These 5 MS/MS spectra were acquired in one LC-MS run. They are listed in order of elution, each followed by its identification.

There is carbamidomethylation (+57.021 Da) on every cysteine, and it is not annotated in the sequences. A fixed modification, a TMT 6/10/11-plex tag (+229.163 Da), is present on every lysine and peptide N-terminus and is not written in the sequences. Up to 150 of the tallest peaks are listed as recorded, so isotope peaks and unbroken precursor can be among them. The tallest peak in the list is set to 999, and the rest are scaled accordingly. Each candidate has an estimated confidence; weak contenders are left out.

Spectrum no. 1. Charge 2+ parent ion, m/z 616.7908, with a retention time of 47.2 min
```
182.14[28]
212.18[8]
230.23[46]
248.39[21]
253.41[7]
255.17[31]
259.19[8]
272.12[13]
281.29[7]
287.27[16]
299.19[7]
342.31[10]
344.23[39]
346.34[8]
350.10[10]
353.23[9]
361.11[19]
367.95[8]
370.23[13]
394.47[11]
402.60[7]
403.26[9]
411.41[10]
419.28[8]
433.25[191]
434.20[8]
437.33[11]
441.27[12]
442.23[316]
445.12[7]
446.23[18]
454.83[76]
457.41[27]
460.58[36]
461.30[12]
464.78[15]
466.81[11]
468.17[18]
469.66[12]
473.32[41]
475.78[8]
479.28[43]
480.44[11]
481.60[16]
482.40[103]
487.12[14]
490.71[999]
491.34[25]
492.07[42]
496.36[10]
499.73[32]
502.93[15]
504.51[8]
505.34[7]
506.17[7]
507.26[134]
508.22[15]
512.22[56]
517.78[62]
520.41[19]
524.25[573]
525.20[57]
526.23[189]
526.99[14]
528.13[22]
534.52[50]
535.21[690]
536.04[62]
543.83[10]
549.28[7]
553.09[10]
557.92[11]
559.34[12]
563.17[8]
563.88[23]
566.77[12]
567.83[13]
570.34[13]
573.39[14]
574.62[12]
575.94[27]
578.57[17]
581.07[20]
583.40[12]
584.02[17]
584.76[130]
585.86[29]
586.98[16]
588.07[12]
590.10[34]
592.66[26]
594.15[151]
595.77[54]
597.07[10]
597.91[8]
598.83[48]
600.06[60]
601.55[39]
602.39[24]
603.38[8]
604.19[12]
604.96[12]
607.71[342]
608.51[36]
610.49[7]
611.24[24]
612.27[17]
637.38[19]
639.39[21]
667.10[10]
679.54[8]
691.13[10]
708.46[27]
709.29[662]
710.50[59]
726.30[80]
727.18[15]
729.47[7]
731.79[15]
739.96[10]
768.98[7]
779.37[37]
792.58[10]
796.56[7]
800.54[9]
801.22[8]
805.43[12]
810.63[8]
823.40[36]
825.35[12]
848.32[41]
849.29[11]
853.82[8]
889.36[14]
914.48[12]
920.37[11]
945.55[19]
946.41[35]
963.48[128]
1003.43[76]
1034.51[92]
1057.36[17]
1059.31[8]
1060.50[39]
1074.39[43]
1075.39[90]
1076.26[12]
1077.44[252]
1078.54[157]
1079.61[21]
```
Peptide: GGYSDRDAY
Assignment confidence: 99%
Share of listed intensity explained: 48%
Specificity: one end was not made by the enzyme
Fragment matches: 182.14 is y1; 344.23 is b2; 433.25 is b6++; 479.28 is a3; 490.71 is b7++; 507.26 is b3; 508.22 is b3 iso1; 524.25 is y4; 525.20 is y4 iso1; 526.23 is b8++; 594.15 is b4; 607.71 is precursor-H2O++; 639.39 is y5; 709.29 is b5; 726.30 is y6; 727.18 is y6 iso1; 848.32 is b6-NH3; 849.29 is b6-NH3 iso1; 946.41 is y8; 963.48 is b7-NH3; 1034.51 is b8-NH3

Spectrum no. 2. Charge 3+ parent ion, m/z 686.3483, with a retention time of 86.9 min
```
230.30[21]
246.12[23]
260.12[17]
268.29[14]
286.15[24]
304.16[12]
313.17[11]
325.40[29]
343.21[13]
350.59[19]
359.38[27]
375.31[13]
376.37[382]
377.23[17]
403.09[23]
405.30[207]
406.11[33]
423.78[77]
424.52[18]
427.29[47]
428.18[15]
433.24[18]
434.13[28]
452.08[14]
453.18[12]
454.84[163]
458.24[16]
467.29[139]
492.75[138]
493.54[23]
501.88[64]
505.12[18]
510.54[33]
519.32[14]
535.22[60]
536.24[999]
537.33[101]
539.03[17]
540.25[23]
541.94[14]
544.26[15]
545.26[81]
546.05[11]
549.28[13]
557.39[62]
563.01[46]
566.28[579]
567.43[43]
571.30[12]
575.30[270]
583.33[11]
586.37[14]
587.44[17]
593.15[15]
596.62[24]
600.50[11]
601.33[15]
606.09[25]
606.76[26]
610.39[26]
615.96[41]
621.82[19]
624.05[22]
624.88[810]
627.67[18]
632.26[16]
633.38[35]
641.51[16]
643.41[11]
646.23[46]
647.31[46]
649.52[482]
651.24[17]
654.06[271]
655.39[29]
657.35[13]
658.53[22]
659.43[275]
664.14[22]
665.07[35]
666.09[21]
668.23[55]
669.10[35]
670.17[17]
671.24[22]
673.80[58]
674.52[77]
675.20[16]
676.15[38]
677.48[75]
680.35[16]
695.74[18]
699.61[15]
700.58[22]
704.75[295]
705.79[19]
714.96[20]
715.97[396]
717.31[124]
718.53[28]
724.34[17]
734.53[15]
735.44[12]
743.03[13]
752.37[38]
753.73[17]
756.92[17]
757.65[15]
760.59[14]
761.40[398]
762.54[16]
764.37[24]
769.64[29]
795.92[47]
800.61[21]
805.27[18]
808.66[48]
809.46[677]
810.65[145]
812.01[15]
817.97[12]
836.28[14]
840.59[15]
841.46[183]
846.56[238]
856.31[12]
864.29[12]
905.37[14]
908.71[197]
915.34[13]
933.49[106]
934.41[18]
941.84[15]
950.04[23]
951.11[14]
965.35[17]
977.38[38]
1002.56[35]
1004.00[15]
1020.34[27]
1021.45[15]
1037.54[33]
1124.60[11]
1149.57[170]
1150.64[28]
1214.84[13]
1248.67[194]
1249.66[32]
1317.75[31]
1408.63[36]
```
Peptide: ESVTAESSEVCLCK
Assignment confidence: 99%
Share of listed intensity explained: 63%
Specificity: one end was not made by the enzyme
Fragment matches: 376.37 is y1; 377.23 is y1 iso1; 405.30 is y4++; 454.84 is y5++; 467.29 is b7++; 536.24 is y2; 537.33 is y2 iso1; 545.26 is b3; 563.01 is y7++; 566.28 is b9-H2O++; 575.30 is b9++; 624.88 is b10++; 649.52 is y3; 704.75 is b11++; 717.31 is b5; 761.40 is b12++; 809.46 is y4; 810.65 is y4 iso1; 846.56 is b6; 908.71 is y5; 933.49 is b7; 934.41 is b7 iso1; 1002.56 is b8-H2O; 1037.54 is y6; 1149.57 is b9; 1150.64 is b9 iso1; 1248.67 is b10; 1249.66 is b10 iso1; 1408.63 is b11

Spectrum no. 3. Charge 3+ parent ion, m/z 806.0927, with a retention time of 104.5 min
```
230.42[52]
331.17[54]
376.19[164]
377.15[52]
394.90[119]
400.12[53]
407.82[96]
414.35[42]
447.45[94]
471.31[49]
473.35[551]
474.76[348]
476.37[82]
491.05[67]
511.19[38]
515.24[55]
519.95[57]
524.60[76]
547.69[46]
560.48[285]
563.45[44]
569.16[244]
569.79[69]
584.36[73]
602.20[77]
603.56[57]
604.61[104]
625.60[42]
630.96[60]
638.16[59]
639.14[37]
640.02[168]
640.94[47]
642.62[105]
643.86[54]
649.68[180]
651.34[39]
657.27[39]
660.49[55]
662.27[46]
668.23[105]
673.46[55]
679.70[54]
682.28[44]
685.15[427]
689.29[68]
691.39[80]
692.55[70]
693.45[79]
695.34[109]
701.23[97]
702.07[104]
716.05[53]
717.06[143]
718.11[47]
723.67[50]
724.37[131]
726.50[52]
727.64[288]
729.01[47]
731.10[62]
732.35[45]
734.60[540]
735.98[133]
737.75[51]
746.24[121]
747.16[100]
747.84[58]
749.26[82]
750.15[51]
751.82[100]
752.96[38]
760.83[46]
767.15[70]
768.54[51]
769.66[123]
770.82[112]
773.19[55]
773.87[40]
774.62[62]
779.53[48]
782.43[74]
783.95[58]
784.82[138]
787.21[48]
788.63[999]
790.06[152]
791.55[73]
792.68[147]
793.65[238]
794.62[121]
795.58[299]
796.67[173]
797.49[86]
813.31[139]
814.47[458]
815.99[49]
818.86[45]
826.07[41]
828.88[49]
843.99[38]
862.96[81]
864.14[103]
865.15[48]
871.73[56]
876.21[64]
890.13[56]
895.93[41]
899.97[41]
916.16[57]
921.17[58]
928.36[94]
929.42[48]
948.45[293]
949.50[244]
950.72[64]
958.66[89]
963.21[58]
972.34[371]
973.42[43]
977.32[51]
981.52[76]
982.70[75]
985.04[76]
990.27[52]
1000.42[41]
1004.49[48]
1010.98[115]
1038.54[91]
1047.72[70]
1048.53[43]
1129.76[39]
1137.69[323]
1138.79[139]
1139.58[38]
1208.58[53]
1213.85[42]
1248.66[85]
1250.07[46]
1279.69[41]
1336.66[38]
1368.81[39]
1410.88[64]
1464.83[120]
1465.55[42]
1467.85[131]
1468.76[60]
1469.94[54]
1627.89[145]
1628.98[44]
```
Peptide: IATSPNPAGVCAVCPMSPK as its M+1 isotope
Assignment confidence: 99%
Share of listed intensity explained: 47%
Fragment matches: 376.19 is y1; 377.15 is y1 iso1; 394.90 is y5++; 414.35 is b2; 473.35 is y2; 474.76 is y6++; 560.48 is y3; 569.16 is b10++; 584.36 is b4-H2O; 640.02 is y9++; 649.68 is b11++; 673.46 is y4-H2O; 685.15 is b12++; 691.39 is y4; 734.60 is b13++; 788.63 is y5; 795.58 is b6-H2O; 796.67 is b6-H2O iso1; 813.31 is b6; 814.47 is b14++; 862.96 is b15++; 928.36 is b16++; 948.45 is y6; 972.34 is b17++; 981.52 is b8; 1038.54 is b9; 1047.72 is y7; 1048.53 is y7 iso1; 1137.69 is b10; 1138.79 is b10 iso1; 1368.81 is b12; 1467.85 is b13; 1468.76 is b13 iso1; 1627.89 is b14; 1628.98 is b14 iso1

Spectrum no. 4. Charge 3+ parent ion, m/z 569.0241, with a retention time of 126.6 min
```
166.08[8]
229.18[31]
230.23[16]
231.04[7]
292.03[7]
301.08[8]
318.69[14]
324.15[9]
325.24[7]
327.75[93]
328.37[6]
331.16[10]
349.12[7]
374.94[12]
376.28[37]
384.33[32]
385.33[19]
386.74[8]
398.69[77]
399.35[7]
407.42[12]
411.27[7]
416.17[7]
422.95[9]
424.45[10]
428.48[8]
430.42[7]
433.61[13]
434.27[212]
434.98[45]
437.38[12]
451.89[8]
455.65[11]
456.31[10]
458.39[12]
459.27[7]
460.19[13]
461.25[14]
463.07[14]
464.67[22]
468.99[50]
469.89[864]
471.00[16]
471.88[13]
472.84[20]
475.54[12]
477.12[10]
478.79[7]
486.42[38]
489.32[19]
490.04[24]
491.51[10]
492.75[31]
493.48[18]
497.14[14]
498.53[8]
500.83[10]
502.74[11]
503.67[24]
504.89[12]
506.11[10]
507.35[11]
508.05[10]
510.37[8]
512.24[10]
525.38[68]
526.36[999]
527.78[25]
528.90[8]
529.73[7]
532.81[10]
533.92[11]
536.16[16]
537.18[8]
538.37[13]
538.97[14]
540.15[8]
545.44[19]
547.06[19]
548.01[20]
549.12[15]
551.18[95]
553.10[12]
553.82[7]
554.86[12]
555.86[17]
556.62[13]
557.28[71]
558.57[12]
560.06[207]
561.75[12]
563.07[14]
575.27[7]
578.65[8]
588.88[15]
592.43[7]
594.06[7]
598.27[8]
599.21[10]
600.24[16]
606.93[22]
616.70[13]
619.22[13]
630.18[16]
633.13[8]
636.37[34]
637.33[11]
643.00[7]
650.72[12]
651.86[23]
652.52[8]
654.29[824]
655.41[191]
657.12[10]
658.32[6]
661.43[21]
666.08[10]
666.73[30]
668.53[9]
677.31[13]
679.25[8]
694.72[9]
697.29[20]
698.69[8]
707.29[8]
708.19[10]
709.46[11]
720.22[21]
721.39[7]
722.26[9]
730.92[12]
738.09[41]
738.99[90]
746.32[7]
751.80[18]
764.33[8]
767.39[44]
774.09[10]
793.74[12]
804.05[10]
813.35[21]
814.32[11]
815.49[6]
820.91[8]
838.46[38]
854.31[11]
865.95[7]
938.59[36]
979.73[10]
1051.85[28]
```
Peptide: TVPAVVAALPTAPLR
Assignment confidence: 99%
Share of listed intensity explained: 60%
Specificity: one end was not made by the enzyme
Fragment matches: 327.75 is y6++; 384.33 is y7++; 434.27 is b7++; 469.89 is b8++; 526.36 is b9++; 557.28 is y5; 636.37 is y6-H2O; 637.33 is y6-H2O iso1; 651.86 is b12-H2O++; 654.29 is y6; 655.41 is y6 iso1; 767.39 is y7; 838.46 is y8; 938.59 is b8

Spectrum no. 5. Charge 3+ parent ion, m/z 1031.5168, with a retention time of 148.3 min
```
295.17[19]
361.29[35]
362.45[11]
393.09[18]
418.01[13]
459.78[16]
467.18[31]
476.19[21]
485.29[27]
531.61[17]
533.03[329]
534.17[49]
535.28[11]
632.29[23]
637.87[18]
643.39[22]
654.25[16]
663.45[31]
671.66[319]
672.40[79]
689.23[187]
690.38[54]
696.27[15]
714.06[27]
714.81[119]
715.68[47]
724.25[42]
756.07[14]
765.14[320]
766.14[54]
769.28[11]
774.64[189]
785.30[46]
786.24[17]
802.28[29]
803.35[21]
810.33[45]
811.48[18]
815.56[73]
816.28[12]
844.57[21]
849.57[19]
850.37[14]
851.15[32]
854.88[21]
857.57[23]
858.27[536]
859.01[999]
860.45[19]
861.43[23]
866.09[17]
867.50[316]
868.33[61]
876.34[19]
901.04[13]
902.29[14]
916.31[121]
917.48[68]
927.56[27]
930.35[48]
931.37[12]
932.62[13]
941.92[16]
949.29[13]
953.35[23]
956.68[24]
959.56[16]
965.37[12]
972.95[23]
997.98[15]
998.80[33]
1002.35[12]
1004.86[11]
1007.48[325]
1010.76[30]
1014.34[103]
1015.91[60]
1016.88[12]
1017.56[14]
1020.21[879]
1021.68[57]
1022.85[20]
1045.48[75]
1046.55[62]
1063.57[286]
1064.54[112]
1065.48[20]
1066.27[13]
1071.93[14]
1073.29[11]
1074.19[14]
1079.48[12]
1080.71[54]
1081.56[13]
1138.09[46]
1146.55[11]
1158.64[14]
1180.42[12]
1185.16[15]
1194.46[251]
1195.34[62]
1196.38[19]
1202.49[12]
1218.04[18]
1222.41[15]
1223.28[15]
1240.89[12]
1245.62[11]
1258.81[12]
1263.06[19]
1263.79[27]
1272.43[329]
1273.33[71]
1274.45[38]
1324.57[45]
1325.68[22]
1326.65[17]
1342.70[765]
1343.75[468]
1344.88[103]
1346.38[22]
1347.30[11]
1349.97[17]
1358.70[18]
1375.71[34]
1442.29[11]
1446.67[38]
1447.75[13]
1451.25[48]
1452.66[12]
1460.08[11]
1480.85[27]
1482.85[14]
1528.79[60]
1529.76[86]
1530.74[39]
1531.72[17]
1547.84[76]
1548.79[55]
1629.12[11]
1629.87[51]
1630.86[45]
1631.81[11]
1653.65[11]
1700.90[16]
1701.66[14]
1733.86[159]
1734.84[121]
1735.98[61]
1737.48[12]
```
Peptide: STPAGAAMFPGGTATW(+15.99)PSLDQLGVGDGER as its M+1 isotope
Assignment confidence: 85%
Share of listed intensity explained: 39%
Fragment matches: 361.29 is y3; 362.45 is y3 iso1; 476.19 is y4; 533.03 is y5; 534.17 is y5 iso1; 632.29 is y6; 643.39 is b5; 689.23 is y7; 690.38 is y7 iso1; 714.81 is b14-H2O++; 774.64 is b15++; 859.01 is y16++; 916.31 is b8; 917.48 is b8 iso1; 930.35 is y9; 931.37 is y9 iso1; 1063.57 is b9; 1064.54 is b9 iso1; 1342.70 is y13; 1343.75 is y13 iso1; 1375.71 is b13; 1446.67 is b14; 1447.75 is b14 iso1; 1529.76 is b15-H2O; 1530.74 is b15-H2O iso1; 1547.84 is b15; 1548.79 is b15 iso1

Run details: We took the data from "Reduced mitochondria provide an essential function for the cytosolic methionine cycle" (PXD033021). Organism(s): Paratrimastix pyriformis. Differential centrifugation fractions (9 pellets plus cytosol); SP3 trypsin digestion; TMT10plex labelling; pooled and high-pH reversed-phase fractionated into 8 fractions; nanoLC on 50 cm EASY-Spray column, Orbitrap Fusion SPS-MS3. Sample conditions: material: cells; tmt channels: differential centrifugation subcellular fractions (LOPIT). Digestion of the proteins employed trypsin. Precursors were fragmented using CID; instrument: Orbitrap Fusion. Expect fragment mass errors of up to 0.5 m/z.